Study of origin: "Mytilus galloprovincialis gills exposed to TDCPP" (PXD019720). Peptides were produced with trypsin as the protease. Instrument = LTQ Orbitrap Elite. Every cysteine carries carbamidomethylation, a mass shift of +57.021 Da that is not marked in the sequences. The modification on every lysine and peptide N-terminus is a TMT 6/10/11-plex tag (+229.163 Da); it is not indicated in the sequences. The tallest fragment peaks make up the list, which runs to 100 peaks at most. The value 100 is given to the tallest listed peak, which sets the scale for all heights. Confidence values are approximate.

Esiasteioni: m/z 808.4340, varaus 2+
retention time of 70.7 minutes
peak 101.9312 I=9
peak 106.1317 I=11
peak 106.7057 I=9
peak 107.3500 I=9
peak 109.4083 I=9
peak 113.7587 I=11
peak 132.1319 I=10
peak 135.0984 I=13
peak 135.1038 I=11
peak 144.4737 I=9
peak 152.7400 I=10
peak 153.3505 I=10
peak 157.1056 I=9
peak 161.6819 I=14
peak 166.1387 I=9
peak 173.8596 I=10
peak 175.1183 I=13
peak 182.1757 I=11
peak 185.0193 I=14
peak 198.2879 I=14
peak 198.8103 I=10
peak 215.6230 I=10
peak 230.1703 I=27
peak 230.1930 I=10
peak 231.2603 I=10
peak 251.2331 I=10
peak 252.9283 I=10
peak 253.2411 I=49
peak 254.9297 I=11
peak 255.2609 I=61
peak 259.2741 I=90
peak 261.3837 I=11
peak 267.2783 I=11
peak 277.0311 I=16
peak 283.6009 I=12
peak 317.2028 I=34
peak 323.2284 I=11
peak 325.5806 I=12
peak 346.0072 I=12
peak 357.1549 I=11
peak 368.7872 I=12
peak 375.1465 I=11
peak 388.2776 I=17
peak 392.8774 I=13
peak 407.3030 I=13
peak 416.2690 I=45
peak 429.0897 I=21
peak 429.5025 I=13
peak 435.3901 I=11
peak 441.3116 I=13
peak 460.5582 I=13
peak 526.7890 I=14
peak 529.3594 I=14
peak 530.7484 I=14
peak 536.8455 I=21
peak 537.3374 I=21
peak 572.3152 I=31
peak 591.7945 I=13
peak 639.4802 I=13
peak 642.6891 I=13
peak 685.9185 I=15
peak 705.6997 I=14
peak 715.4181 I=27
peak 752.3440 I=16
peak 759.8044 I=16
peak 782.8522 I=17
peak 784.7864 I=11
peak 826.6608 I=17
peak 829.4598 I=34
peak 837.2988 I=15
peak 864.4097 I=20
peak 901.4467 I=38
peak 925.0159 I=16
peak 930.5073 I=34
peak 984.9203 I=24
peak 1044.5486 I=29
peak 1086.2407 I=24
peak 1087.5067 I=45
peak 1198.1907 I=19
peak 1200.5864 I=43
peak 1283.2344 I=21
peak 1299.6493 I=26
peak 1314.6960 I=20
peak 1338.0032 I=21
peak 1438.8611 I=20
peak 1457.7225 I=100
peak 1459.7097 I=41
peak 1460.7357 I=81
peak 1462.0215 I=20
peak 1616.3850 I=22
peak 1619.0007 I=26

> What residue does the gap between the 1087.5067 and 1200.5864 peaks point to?
That is a gap of 113.0797, so it matches leucine or isoleucine (L/I) (residue mass 113.0841).

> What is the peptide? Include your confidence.
SVIADNTNPSAAAR
Conf.: very high, 99%
Alternatives: none close

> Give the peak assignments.
416.27 (b2) | 1087.51 (y11) | 1200.59 (y12) | 901.45 (y9) | 829.46 (b6) | 317.20 (b1) | 930.51 (b7) | 572.32 (y6) | 1044.55 (b8) | 715.42 (b5) | 230.17 (cleaved tag) | 388.28 (a2) | 529.36 (b3) | 591.79 (y12-H2O++) | 175.12 (y1)